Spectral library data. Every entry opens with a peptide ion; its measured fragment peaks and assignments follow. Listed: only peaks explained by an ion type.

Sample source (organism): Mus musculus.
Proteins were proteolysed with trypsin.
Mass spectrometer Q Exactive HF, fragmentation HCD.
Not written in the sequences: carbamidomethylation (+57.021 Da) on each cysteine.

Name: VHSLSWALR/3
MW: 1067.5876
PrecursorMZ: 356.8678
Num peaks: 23
157.133 17 int(AL-CO)
158.092 17 y1-NH3
159.091 100 imm(W)
173.128 7 int(SL-CO)
175.118 72 y1
185.128 8 int(AL)
201.123 5 int(SL)
209.139 10 a2
225.097 16 int(HS)
237.134 56 b2
264.649 8 y4-NH3^2+
271.175 14 y2-NH3
288.202 46 y2
306.155 19 b3-H2O
324.165 25 b3
342.215 5 y3-NH3
359.239 93 y3
419.239 8 b4-H2O
425.213 4 int(HSLS)
437.249 4 b4
506.269 11 b5-H2O
524.277 5 b5
545.317 20 y4
ID confidence: 99%

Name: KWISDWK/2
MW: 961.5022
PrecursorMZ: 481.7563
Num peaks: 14
129.102 100 y1-H2O
130.086 24 y1-NH3
147.112 38 y1
159.091 66 imm(W)
298.154 23 b2-NH3
315.180 10 b2
316.163 17 y2-NH3
333.191 63 y2
448.216 8 y3
502.227 10 int(WISD)
535.250 20 y4
630.323 9 b5
648.333 21 y5
834.410 17 y6
ID confidence: 99%

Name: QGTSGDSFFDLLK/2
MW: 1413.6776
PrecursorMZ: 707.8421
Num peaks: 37
120.081 100 imm(F)
129.102 67 y1-H2O
130.086 55 y1-NH3
141.066 16 int(GT-H2O)
147.112 91 y1
158.092 18 a2
159.076 17 int(GT)
168.077 27 b2-H2O
169.061 25 b2-NH3
186.087 27 b2
201.123 22 int(DL-CO)
207.112 13 int(SF-CO)
227.175 14 int(LL)
229.118 13 int(DL)
235.107 18 int(SF)
260.087 21 int(SGD)
260.196 53 y2
263.101 13 int(FD)
269.124 13 b3-H2O
270.108 31 b3-NH3
287.135 16 b3
373.279 34 y3
376.185 17 int(FDL)
410.170 16 int(FFD)
488.309 27 y4
497.201 15 int(DSFF)
528.201 19 b6-H2O
635.382 30 y5
698.833 23 p-H2O^2+
782.444 16 y6
869.477 35 y7
984.498 23 y8
1024.394 49 b10-H2O
1041.525 41 y9
1128.542 30 y10
1137.480 18 b11-H2O
1229.604 13 y11
ID confidence: 99%